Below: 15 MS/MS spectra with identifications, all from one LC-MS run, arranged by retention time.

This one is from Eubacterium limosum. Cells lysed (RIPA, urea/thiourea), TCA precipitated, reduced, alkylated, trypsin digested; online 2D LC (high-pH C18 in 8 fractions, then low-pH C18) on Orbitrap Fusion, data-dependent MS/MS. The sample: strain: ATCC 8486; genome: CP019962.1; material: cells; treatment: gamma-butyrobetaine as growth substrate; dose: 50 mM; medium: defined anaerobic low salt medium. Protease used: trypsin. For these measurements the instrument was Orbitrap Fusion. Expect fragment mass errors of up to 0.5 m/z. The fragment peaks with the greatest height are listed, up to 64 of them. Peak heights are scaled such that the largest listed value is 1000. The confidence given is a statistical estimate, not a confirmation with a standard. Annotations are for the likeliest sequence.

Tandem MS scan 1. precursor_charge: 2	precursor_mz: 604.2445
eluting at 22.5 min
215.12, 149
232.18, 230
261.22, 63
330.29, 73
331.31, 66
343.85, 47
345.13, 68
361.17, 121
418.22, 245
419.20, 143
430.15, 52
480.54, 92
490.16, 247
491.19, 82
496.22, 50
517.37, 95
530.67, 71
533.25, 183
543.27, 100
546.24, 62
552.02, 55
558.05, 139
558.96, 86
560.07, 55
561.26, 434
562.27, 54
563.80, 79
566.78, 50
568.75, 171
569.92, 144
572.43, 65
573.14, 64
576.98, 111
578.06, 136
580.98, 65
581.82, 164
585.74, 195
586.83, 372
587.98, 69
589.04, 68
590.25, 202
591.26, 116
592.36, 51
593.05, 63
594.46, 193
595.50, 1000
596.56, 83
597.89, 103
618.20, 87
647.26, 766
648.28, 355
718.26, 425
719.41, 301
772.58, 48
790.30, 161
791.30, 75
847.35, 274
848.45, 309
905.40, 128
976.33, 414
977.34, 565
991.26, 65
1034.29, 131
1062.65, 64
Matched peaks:
* 232.18 = y2
* 418.22 = y3
* 533.25 = y4
* 590.25 = y5
* 647.26 = y6
* 718.26 = y7
* 847.35 = y8
* 568.75 = y10++
* 361.17 = b3
* 490.16 = b4
* 561.26 = b5
* 618.20 = b6
* 790.30 = b8
* 215.12 = y2-NH3
* 573.14 = y5-NH3
* 543.27 = b5-H2O
* 976.33 = y9 or b9
* 595.50 = prec-H2O++
* 491.19 = b4 13C
* 562.27 = b5 13C
* 648.28 = y6 13C
* 791.30 = b8 13C
Suggested sequence: AC(cam)EEAGGDWGR (high)
Share of listed intensity explained: 54%
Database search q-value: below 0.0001
Residues the ladder does not order: C2-E3, G10-R11

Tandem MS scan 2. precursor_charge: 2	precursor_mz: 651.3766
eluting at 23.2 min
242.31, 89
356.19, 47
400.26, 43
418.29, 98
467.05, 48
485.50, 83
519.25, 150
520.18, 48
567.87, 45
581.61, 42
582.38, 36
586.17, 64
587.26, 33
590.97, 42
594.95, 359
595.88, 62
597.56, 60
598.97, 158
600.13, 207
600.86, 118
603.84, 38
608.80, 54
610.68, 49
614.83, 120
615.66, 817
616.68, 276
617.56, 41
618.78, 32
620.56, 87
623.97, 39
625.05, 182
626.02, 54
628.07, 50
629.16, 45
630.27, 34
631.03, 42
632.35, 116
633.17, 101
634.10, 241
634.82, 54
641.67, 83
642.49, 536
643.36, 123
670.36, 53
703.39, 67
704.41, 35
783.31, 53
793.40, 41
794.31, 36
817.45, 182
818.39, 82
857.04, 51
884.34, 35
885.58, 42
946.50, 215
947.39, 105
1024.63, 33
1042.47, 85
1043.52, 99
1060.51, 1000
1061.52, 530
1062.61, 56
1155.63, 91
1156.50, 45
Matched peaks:
* 418.29 = y4
* 519.25 = y5
* 632.35 = y6
* 703.39 = y7
* 817.45 = y8
* 946.50 = y9
* 1060.51 = y10
* 594.95 = y11++
* 356.19 = b3
* 670.36 = b6
* 783.31 = b7
* 884.34 = b8
* 1042.47 = b10
* 1155.63 = b11
* 1043.52 = y10-NH3
* 1024.63 = b10-H2O
* 642.49 = prec-H2O++
* 520.18 = y5 13C
* 704.41 = y7 13C
* 818.39 = y8 13C
* 947.39 = y9 13C
* 1061.52 = y10 13C
* 1156.50 = b11 13C
Suggested sequence: LKNENALTGTLK (high)
Share of listed intensity explained: 51%
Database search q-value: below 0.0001
Residues the ladder does not order: G9-T10

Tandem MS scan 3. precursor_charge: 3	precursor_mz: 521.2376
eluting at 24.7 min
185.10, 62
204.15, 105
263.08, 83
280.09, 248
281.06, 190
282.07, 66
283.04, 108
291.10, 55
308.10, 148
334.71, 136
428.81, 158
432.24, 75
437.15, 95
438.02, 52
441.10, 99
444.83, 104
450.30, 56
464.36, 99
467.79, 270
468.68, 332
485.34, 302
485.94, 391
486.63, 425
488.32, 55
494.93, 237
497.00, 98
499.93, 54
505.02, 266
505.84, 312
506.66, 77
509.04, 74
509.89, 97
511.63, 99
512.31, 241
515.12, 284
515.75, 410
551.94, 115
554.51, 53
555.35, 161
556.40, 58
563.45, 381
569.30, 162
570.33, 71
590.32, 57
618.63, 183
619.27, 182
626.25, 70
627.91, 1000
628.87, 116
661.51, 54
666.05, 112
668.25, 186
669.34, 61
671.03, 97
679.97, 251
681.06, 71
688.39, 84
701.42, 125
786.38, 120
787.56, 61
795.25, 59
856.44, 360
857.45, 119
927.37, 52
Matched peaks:
* 204.15 = y2
* 432.24 = y4
* 569.30 = y5
* 668.25 = y6
* 334.71 = y6++
* 441.10 = y8++
* 505.84 = y9++
* 563.45 = y10++
* 627.91 = y11++
* 701.42 = y12++
* 308.10 = b2
* 437.15 = b3
* 795.25 = b6
* 679.97 = b11++
* 488.32 = b8-H2O++
* 280.09 = a2
* 570.33 = y5 13C
* 669.34 = y6 13C
Suggested sequence: C(cam)FEDENVVHVEGK (high)
Share of listed intensity explained: 34%
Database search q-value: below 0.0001
Taxon: Eubacterium limosum
Residues the ladder does not order: V10-E11, G12-K13

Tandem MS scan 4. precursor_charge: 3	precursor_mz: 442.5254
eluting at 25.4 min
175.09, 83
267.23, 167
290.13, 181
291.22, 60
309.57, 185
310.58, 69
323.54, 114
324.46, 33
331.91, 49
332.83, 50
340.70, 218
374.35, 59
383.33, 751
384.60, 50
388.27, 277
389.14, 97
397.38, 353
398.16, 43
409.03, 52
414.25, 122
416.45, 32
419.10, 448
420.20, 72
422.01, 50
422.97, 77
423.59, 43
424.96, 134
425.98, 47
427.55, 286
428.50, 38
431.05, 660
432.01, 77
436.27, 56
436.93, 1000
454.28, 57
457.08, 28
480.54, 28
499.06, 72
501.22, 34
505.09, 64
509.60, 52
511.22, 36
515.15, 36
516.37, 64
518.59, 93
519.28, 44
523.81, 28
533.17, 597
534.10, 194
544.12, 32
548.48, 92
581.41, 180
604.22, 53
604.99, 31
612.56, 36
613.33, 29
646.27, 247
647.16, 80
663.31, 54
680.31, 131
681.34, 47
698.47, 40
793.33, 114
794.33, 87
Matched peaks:
* 175.09 = y1
* 290.13 = y2
* 419.10 = y3
* 533.17 = y4
* 267.23 = y4++
* 680.31 = y5
* 340.70 = y5++
* 414.25 = y6++
* 548.48 = y8++
* 646.27 = b5
* 323.54 = b5++
* 793.33 = b6
* 397.38 = b6++
* 454.28 = b7++
* 518.59 = b8++
* 388.27 = b6-H2O++
* 420.20 = y3 13C
* 534.10 = y4 13C
* 647.16 = b5 13C
* 681.34 = y5 13C
Suggested sequence: TEHMFFNEDR (high)
Share of listed intensity explained: 42%
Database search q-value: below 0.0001
Residues the ladder does not order: T1-E2, H3-M4

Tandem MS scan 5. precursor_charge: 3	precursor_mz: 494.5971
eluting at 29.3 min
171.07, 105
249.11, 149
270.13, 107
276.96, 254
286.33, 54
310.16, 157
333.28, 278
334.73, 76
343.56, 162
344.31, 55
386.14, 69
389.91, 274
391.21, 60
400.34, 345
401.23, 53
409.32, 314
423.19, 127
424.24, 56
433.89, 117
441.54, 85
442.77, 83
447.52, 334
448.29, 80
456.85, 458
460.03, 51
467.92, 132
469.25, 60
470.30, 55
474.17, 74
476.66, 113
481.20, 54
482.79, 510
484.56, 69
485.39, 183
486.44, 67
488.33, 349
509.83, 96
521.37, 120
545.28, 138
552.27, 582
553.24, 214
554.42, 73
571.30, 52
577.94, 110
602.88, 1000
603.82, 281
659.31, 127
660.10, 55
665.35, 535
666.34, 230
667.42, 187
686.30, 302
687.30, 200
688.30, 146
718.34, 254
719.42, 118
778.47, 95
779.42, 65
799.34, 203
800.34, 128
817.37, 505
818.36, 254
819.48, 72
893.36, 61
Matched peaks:
* 310.16 = y2
* 423.19 = y3
* 552.27 = y4
* 665.35 = y5
* 333.28 = y5++
* 778.47 = y6
* 389.91 = y6++
* 893.36 = y7
* 447.52 = y7++
* 488.33 = b4
* 817.37 = b7
* 409.32 = b7++
* 571.30 = b5-H2O
* 686.30 = b6-H2O
* 799.34 = b7-H2O
* 400.34 = b7-H2O++
* 456.85 = b8-H2O++
* 521.37 = b9-H2O++
* 577.94 = b10-H2O++
* 659.31 = b11-H2O++
* 553.24 = y4 13C
* 666.34 = y5 13C
* 800.34 = b7-H2O 13C
* 818.36 = b7 13C
Suggested sequence: EKETTDLLELYK (high)
Share of listed intensity explained: 52%
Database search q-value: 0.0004
Taxon: Eubacterium limosum
Residues the ladder does not order: E1-T4, Y11-K12

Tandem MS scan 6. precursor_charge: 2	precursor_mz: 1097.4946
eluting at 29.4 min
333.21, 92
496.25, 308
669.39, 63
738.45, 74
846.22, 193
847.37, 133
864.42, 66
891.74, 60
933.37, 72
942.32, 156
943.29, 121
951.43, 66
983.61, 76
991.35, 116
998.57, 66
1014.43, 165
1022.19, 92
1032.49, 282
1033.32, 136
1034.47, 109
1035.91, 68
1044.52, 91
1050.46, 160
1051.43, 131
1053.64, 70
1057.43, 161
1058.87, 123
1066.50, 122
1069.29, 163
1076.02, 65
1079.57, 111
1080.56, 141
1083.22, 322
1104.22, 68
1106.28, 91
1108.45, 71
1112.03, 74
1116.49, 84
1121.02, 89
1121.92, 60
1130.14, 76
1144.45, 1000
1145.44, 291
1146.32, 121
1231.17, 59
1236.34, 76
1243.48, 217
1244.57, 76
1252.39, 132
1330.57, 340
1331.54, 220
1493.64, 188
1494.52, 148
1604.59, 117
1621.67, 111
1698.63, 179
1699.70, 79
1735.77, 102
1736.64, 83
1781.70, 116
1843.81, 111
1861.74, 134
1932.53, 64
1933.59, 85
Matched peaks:
* 333.21 = y3
* 496.25 = y4
* 942.32 = y8
* 1057.43 = y9
* 1144.45 = y10
* 1243.48 = y11
* 1330.57 = y12
* 1493.64 = y13
* 1621.67 = y14
* 1781.70 = y15
* 983.61 = y17++
* 864.42 = b7
* 951.43 = b8
* 1050.46 = b9
* 1252.39 = b11
* 1698.63 = b15
* 1861.74 = b16
* 1604.59 = y14-NH3
* 846.22 = b7-H2O
* 933.37 = b8-H2O
* 1032.49 = b9-H2O
* 1843.81 = b16-H2O
* 1033.32 = b9-H2O 13C
* 1051.43 = b9 13C
* 1145.44 = y10 13C
* 1244.57 = y11 13C
* 1331.54 = y12 13C
* 1494.52 = y13 13C
* 1699.70 = b15 13C
Suggested sequence: EVLAC(cam)QYSVSDGM(ox)EIYASR (high)
Share of listed intensity explained: 61%
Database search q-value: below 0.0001
Residues the ladder does not order: E1-V2, L3-A4, G12-I15, A17-R19

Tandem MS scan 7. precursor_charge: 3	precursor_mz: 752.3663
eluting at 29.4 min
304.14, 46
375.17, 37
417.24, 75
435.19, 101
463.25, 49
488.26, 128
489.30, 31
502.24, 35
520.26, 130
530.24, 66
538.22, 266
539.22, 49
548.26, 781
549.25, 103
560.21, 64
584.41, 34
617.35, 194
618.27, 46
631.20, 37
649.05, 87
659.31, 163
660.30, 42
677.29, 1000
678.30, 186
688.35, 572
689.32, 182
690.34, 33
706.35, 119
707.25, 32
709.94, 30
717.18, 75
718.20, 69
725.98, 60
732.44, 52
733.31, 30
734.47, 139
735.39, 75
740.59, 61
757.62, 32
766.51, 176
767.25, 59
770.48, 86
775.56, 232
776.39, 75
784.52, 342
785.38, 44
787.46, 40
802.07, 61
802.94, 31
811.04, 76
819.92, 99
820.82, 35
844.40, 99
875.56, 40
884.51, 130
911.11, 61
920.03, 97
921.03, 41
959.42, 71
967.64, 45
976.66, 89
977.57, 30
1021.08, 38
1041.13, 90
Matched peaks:
* 304.14 = y2
* 417.24 = y3
* 488.26 = y4
* 617.35 = y5
* 688.35 = y6
* 787.46 = y7
* 844.40 = y8
* 959.42 = y9
* 659.31 = y12++
* 709.94 = y13++
* 1021.08 = y19++
* 538.22 = b5
* 584.41 = b11++
* 649.05 = b12++
* 706.35 = b13++
* 784.52 = b15++
* 819.92 = b16++
* 884.51 = b17++
* 920.03 = b18++
* 1041.13 = b20++
* 770.48 = y7-NH3
* 520.26 = b5-H2O
* 732.44 = b7-H2O
* 775.56 = b15-H2O++
* 976.66 = b19++ or y18-H2O++
* 489.30 = y4 13C
* 539.22 = b5 13C
* 618.27 = y5 13C
* 689.32 = y6 13C
* 733.31 = b7-H2O 13C
Suggested sequence: TIADHIVSTNDEDGVAEAIER (high)
Share of listed intensity explained: 49%
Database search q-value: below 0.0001
Residues the ladder does not order: T1-I2, A3-H5, I6-S8, N10-D11

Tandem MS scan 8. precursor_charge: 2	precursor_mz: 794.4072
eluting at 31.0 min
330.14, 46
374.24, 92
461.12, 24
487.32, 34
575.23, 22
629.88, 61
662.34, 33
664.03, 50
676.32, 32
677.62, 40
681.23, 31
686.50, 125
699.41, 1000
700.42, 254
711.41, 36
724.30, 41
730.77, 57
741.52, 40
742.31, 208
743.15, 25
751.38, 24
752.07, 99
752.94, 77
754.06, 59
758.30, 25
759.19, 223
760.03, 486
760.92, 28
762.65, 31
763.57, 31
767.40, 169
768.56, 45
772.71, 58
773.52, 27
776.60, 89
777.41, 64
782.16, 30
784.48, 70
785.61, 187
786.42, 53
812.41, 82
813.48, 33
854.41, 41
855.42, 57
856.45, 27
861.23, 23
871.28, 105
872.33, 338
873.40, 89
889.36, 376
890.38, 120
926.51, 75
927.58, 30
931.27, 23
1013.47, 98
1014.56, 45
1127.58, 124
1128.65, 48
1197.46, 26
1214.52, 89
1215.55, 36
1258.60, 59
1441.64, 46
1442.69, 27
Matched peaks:
* 374.24 = y4
* 487.32 = y5
* 699.41 = y7
* 812.41 = y8
* 926.51 = y9
* 1013.47 = y10
* 1127.58 = y11
* 1258.60 = y12
* 629.88 = y12++
* 686.50 = y13++
* 330.14 = b3
* 461.12 = b4
* 575.23 = b5
* 662.34 = b6
* 889.36 = b8
* 1214.52 = b11
* 1441.64 = b14
* 758.30 = b7-H2O
* 759.19 = b7-NH3
* 871.28 = b8-H2O
* 872.33 = b8-NH3
* 1197.46 = b11-NH3
* 785.61 = prec-H2O++
* 700.42 = y7 13C
* 813.48 = y8 13C
* 873.40 = b8-NH3 13C
* 890.38 = b8 13C
* 927.58 = y9 13C
* 1014.56 = y10 13C
* 1128.65 = y11 13C
* 1215.55 = b11 13C
* 1442.69 = b14 13C
Suggested sequence: SEIMNSNIPDIGGIK (high)
Share of listed intensity explained: 65%
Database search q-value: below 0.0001
Taxon: Eubacterium limosum
Residues the ladder does not order: S1-E2, P9-D10, G12-I14

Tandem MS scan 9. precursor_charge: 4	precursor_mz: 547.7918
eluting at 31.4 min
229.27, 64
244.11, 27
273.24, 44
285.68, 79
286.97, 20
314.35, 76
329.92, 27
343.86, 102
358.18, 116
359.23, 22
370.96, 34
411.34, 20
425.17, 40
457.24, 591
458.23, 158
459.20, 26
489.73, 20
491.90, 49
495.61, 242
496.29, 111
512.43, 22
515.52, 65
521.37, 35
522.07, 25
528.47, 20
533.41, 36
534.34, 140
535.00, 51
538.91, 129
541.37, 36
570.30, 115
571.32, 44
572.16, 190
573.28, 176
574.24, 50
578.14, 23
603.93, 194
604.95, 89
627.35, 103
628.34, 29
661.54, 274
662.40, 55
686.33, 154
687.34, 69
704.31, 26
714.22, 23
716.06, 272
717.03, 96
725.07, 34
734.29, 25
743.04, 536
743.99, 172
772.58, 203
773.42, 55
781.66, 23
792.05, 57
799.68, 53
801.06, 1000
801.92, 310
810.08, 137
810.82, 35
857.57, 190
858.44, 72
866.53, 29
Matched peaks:
* 358.18 = y3
* 457.24 = y4
* 570.30 = y5
* 627.35 = y6
* 603.93 = y11++
* 661.54 = y12++
* 743.04 = y13++
* 495.61 = y13+++
* 704.31 = b6
* 810.08 = b14++
* 866.53 = b15++
* 686.33 = b6-H2O
* 716.06 = b12-H2O++
* 772.58 = b13-H2O++
* 801.06 = b14-H2O++
* 857.57 = b15-H2O++
* 359.23 = y3 13C
* 458.23 = y4 13C
* 571.32 = y5 13C
* 628.34 = y6 13C
Suggested sequence: ENHPLLYDTHLDLGLVNPK (high)
Share of listed intensity explained: 60%
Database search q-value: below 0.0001
Residues the ladder does not order: E1-L6, T9-L13, N17-K19

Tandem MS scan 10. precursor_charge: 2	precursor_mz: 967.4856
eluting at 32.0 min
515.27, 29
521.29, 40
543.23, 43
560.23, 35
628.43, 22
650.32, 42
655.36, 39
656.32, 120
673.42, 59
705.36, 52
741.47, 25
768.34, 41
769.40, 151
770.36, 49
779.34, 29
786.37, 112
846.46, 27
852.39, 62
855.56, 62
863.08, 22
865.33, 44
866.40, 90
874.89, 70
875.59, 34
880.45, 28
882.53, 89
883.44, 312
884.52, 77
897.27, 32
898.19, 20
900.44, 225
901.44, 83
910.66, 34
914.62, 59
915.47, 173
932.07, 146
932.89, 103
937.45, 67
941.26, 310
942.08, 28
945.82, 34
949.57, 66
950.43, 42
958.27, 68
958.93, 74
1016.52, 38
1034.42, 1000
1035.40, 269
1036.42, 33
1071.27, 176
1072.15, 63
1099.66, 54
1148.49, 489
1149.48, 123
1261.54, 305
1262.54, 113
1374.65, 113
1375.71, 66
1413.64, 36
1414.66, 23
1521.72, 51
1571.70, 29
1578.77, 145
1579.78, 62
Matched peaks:
* 521.29 = y5
* 650.32 = y6
* 779.34 = y7
* 880.45 = y8
* 937.45 = y9
* 1034.42 = y10
* 1148.49 = y11
* 1261.54 = y12
* 1374.65 = y13
* 1521.72 = y14
* 1578.77 = y15
* 846.46 = y16++
* 874.89 = y17++
* 560.23 = b6
* 673.42 = b7
* 786.37 = b8
* 900.44 = b9
* 1413.64 = b14
* 1571.70 = b16
* 543.23 = b6-NH3
* 655.36 = b7-H2O
* 656.32 = b7-NH3
* 768.34 = b8-H2O
* 769.40 = b8-NH3
* 882.53 = b9-H2O
* 883.44 = b9-NH3
* 866.40 = y17-H2O++ or y17-NH3++
* 770.36 = b8-NH3 13C
* 884.52 = b9-NH3 13C
* 901.44 = b9 13C
* 1035.40 = y10 13C
* 1149.48 = y11 13C
* 1262.54 = y12 13C
* 1375.71 = y13 13C
* 1414.66 = b14 13C
* 1579.78 = y15 13C
Suggested sequence: NAGIGFILNPGTEEGTSTR (high)
Share of listed intensity explained: 71%
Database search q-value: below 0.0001
Residues the ladder does not order: N1-A2, G15-T16, S17-R19

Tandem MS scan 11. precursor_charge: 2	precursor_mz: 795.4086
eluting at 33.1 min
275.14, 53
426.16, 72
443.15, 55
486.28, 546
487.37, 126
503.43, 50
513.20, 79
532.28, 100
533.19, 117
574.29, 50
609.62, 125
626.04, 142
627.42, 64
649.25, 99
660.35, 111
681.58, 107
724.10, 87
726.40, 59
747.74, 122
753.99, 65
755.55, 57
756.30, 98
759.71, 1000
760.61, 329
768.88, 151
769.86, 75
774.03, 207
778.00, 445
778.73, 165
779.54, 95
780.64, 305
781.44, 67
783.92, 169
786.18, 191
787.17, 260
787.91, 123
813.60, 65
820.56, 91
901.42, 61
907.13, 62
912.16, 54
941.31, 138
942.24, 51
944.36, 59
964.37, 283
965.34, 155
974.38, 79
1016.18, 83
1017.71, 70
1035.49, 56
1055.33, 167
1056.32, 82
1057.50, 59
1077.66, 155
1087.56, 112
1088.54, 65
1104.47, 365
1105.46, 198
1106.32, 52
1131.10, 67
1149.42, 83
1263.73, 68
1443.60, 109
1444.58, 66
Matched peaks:
* 486.28 = y4
* 649.25 = y5
* 778.00 = y6
* 964.37 = y8
* 1077.66 = y9
* 681.58 = y12++
* 513.20 = b5
* 941.31 = b9
* 1104.47 = b10
* 1443.60 = b13
* 1087.56 = b10-NH3
* 786.18 = prec-H2O++
* 787.17 = prec-NH3++
* 487.37 = y4 13C
* 942.24 = b9 13C
* 965.34 = y8 13C
* 1088.54 = b10-NH3 13C
* 1105.46 = b10 13C
* 1444.58 = b13 13C
Suggested sequence: DIVNALGEEYPEIK (high)
Share of listed intensity explained: 40%
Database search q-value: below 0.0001
Taxon: Eubacterium limosum
Residues the ladder does not order: D1-I2, V3-A5, G7-E8, P11-I13

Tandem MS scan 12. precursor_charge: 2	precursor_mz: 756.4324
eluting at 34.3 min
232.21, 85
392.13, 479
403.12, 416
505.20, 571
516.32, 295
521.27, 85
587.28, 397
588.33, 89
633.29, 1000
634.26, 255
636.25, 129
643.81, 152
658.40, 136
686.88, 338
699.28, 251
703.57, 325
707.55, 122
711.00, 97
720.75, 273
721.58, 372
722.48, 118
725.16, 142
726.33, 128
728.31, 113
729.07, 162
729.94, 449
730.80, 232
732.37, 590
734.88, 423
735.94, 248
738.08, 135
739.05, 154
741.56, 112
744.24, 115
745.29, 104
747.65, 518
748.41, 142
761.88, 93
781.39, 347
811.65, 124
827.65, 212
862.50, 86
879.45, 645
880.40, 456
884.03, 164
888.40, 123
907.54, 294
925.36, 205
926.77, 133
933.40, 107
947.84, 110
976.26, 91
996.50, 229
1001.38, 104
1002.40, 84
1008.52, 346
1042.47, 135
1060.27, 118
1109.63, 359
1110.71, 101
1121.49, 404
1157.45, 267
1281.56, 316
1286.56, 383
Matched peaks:
* 403.12 = y3
* 516.32 = y4
* 587.28 = y5
* 658.40 = y6
* 888.40 = y8
* 1001.38 = y9
* 699.28 = y13++
* 925.36 = b9
* 996.50 = b10
* 1109.63 = b11
* 907.54 = b9-H2O
* 747.65 = prec-H2O++
* 588.33 = y5 13C
* 1002.40 = y9 13C
* 1110.71 = b11 13C
Suggested sequence: NLAVIIETAAINNR (high)
Share of listed intensity explained: 23%
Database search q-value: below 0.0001
Taxon: Eubacterium limosum
Residues the ladder does not order: L2-I5, E7-T8, N12-R14

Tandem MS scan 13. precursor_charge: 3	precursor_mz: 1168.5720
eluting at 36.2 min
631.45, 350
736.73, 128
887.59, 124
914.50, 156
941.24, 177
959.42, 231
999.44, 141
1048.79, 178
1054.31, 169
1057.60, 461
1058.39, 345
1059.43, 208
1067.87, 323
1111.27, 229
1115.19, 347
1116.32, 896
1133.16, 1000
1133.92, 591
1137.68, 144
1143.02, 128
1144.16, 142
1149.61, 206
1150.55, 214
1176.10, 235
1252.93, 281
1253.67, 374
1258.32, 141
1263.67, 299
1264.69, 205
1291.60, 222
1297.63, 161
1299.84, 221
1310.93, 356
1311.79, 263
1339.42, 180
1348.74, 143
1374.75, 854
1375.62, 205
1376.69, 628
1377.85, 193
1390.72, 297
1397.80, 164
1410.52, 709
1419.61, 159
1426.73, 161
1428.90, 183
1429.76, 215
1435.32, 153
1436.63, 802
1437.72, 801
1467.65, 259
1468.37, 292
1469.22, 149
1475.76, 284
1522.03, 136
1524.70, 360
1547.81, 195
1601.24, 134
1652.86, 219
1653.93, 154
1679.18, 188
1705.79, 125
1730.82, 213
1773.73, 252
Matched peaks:
* 1291.60 = y11
* 1419.61 = y12
* 1773.73 = y16
* 887.59 = y16++
* 1057.60 = y19++
* 1115.19 = y20++
* 1252.93 = y22++
* 1310.93 = y23++
* 1374.75 = y25++
* 1410.52 = y26++
* 1467.65 = y27++
* 1524.70 = y28++
* 1652.86 = y30++
* 999.44 = b10
* 1390.72 = b13
* 1730.82 = b16
* 1601.24 = b29++
* 1067.87 = b29+++
* 1679.18 = b31++
* 1435.32 = b27-H2O++
Suggested sequence: AKEQLDAGADYLDLNIGPAEKDGEELMQWGVK (fairly high)
Share of listed intensity explained: 33%
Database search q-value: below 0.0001
Taxon: Eubacterium limosum
Residues the ladder does not order: A1-K2, E3-Q4, G8-A9, Y11-L12, L14-I16, G17-E20, D22-W29, G30-V31

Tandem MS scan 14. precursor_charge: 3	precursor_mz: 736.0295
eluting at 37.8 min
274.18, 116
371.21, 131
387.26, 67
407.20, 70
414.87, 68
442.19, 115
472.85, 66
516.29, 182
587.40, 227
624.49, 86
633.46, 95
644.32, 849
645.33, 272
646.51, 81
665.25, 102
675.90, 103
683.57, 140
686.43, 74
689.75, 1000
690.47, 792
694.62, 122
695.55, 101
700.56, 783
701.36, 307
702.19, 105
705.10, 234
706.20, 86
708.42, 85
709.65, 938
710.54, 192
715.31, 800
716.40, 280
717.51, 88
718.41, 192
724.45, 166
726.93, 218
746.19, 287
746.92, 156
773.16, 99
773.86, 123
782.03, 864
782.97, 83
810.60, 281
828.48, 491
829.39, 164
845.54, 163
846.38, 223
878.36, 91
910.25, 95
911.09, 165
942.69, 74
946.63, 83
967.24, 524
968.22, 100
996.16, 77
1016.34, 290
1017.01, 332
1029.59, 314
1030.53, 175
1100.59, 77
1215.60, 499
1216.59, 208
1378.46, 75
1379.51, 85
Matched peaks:
* 274.18 = y2
* 387.26 = y3
* 516.29 = y4
* 587.40 = y5
* 644.32 = y6
* 715.31 = y7
* 828.48 = y8
* 414.87 = y8++
* 665.25 = y12++
* 407.20 = b3
* 878.36 = b8
* 633.46 = b11++
* 1378.46 = b12
* 689.75 = b12++
* 746.19 = b13++
* 782.03 = b14++
* 846.38 = b16++
* 910.25 = b17++
* 967.24 = b18++
* 1016.34 = b19++
* 624.49 = b11-H2O++
* 810.60 = b15++ or y8-H2O
* 645.33 = y6 13C
* 716.40 = y7 13C
* 829.39 = y8 13C
Suggested sequence: MQFGGNDQWSNIIAGAELVR (fairly high)
Share of listed intensity explained: 49%
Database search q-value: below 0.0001
Taxon: Eubacterium limosum
Residues the ladder does not order: M1-F3, G4-Q8, W9-N11

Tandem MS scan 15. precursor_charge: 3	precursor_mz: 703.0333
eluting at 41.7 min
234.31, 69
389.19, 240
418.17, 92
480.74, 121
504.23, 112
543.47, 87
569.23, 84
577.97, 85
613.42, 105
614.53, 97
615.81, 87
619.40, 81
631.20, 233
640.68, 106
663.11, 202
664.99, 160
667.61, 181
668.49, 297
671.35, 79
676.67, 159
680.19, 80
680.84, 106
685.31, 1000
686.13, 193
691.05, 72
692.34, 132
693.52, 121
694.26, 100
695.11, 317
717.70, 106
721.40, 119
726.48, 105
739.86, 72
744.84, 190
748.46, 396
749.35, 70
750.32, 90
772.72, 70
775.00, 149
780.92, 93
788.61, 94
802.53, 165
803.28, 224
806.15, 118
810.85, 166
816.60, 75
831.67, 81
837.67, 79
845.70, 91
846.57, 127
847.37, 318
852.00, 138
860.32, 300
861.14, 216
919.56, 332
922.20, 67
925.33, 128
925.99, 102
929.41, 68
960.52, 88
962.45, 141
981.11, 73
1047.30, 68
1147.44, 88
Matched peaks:
* 389.19 = y3
* 619.40 = y5
* 748.46 = y6
* 847.37 = y7
* 960.52 = y8
* 480.74 = y8++
* 664.99 = y12++
* 802.53 = y15++
* 919.56 = y17++
* 504.23 = b5
* 692.34 = b7
* 1147.44 = b12
* 680.19 = b14++
* 744.84 = b15++
* 810.85 = b16++
* 981.11 = b19++
* 671.35 = b14-H2O++
* 749.35 = y6 13C
Suggested sequence: GLVFSGMSPDGVLVEMVELK (high)
Share of listed intensity explained: 30%
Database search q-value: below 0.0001
Taxon: Eubacterium limosum
Residues the ladder does not order: G1-V3, F4-S5, G6-M7, P9-V12, E18-L19